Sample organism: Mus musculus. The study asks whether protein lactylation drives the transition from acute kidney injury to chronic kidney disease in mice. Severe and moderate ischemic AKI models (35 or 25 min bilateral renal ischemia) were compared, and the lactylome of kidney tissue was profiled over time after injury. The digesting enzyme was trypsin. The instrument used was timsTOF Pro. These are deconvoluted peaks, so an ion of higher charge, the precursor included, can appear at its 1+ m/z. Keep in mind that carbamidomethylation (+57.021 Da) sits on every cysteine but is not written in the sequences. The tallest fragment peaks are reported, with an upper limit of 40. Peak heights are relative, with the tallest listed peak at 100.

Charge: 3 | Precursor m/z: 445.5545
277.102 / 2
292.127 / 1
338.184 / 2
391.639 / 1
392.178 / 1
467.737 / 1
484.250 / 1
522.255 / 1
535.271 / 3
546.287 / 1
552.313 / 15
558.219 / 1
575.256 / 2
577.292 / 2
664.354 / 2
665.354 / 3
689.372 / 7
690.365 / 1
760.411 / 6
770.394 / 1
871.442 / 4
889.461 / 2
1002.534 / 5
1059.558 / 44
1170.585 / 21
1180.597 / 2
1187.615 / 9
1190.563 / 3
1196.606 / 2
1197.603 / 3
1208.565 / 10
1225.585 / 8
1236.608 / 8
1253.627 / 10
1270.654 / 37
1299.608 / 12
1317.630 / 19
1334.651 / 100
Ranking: {"M(+15.99)QGLEAHK(+86.04)YR": "90%"}
Chemical formula: C57H91N17O18S | Theoretical neutral mass: 1333.6449 Da | Matched intensity: 62% | Protein's organism: Mus musculus
Peak identities: y2 at 338.18; b7 2+ at 392.18; y3 at 552.31; b5-NH3 at 558.22; b5 at 575.26; y4 at 689.37; y5 at 760.41; y6-H2O at 871.44; y6 at 889.46; y7 at 1002.53; y8 at 1059.56; y9-NH3 at 1170.59; y9 at 1187.62; precursor at 1334.65